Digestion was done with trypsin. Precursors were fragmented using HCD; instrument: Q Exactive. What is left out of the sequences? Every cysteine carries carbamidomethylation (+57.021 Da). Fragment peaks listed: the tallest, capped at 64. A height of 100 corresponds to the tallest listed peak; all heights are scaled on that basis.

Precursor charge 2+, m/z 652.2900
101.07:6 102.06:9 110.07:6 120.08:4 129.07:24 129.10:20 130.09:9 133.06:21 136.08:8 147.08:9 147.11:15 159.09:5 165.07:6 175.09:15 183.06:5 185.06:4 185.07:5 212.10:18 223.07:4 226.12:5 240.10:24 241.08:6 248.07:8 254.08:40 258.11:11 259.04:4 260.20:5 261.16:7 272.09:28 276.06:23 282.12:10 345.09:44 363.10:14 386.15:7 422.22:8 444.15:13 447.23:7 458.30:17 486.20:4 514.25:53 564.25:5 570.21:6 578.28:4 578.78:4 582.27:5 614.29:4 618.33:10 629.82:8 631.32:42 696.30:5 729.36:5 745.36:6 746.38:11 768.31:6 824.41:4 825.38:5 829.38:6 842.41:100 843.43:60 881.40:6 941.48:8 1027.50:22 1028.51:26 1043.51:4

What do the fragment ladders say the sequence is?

The neutral mass is 1302.565 Da for the 2+ precursor at m/z 652.2900.

From the C-terminus, the y series, with water plus one proton (19.018) as its origin:
y1 147.11: +128.09 = K
y2 261.16: +114.05 = N
y3 447.23: +186.07 = W
y5 631.32: +184.09 = a gap consistent with P + S
y6 745.36: +114.04 = N
y7 842.41: +97.05 = P
y8 941.48: +99.07 = V
y9 1028.51: +87.03 = S
Final y -> MH+: 275.06 = a gap consistent with C(+57.02) + D

The b-ion series, read from the N-terminus, with a start of 1.007 (one proton):
b2 276.06: +275.05 = a gap consistent with C(+57.02) + D
b3 363.10: +87.04 = S

That gives {275.05}SVPN{184.09}WNK; these steps do not settle the rest.

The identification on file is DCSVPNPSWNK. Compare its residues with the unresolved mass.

Gap 275.05 -> DC(+57.02) (275.058)
Gap 184.09 -> PS (184.085)
Peptide mass: 1302.566 Da (calculated).

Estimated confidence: confident
Fragment ions:
mz,ion
147.11,y1
261.16,y2
447.23,y3
631.32,y5
745.36,y6
842.41,y7
941.48,y8
1028.51,y9
276.06,b2
363.10,b3
129.10,y1-H2O
130.09,y1-NH3
614.29,y5-NH3
824.41,y7-H2O
825.38,y7-NH3
345.09,b3-H2O
444.15,b4-H2O
248.07,a2
582.27,internal-PNPSW
696.30,internal-PNPSWN
159.09,immonium W